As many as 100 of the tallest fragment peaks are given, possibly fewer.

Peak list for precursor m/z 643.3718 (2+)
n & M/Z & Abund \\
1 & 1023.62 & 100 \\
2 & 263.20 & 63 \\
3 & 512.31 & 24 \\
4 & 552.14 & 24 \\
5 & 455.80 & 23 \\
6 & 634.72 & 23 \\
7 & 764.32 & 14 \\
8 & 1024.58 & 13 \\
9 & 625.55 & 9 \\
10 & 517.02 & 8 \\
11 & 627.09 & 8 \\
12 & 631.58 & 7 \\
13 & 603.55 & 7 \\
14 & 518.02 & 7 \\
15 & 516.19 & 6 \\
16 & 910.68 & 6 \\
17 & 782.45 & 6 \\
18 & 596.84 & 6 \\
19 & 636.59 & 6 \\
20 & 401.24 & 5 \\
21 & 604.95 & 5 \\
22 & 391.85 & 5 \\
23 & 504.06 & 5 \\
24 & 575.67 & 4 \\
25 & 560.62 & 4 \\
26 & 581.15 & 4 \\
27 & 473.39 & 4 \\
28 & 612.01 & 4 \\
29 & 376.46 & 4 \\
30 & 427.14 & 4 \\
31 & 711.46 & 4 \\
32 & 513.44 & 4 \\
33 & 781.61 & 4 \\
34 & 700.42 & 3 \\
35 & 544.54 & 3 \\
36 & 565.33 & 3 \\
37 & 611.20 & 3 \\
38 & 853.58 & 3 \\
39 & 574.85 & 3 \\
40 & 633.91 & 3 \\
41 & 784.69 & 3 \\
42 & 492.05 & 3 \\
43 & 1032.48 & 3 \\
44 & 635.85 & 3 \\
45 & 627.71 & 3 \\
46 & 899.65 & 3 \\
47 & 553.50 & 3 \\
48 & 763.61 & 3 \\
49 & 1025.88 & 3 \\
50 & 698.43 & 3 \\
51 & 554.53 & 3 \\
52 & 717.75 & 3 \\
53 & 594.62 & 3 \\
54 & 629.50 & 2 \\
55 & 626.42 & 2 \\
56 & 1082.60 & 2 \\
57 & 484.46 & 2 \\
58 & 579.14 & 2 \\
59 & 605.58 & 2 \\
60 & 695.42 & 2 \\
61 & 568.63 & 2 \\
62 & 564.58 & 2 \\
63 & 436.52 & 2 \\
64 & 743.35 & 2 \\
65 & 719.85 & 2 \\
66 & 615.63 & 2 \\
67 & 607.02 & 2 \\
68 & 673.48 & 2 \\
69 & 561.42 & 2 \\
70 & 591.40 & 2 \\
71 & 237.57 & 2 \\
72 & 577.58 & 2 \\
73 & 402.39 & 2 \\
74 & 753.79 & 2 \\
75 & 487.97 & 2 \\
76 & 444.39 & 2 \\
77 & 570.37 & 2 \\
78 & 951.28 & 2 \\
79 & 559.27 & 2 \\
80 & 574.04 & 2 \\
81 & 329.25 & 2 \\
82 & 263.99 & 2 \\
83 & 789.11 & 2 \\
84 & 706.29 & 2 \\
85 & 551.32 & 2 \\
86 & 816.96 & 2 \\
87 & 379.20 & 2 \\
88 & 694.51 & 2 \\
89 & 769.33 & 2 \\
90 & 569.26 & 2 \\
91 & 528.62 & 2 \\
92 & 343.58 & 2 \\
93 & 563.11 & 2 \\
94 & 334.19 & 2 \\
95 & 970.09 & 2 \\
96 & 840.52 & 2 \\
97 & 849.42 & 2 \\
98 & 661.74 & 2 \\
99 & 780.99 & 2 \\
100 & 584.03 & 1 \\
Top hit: [TMT6plex]-VDPAVAAGLPF
Estimated confidence: secure
Next best: -
PTMs: a TMT 6/10/11-plex tag on the N-terminus | Calculated mass: 1284.7281 Da | Mass error: +0.8 ppm | Share of listed intensity explained: 41% | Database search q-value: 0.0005 | Source protein: TLC domain (PAPYR_1922, A0ABQ8UTV7) | Location: 210-220 | Species: Paratrimastix pyriformis | Neutral mass: 1284.729 Da | Residues whose order the peaks leave open: V1-V5, P10-F11
Peaks accounted for:
- y2, 263.20
- prec-H2O++, 634.72
- b5, 711.46
- b6-H2O, 764.32
- b6, 782.45
- b7, 853.58
- b8, 910.68
- b9, 1023.62
- b9 M+1, 1024.58

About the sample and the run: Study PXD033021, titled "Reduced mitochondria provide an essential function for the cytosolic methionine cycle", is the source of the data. This one is from Paratrimastix pyriformis. The sample: material: cells; tmt channels: differential centrifugation subcellular fractions (LOPIT). For digestion, trypsin was used. Acquired on Orbitrap Fusion with CID. Fragment masses are of low resolution, good to about 0.5 m/z.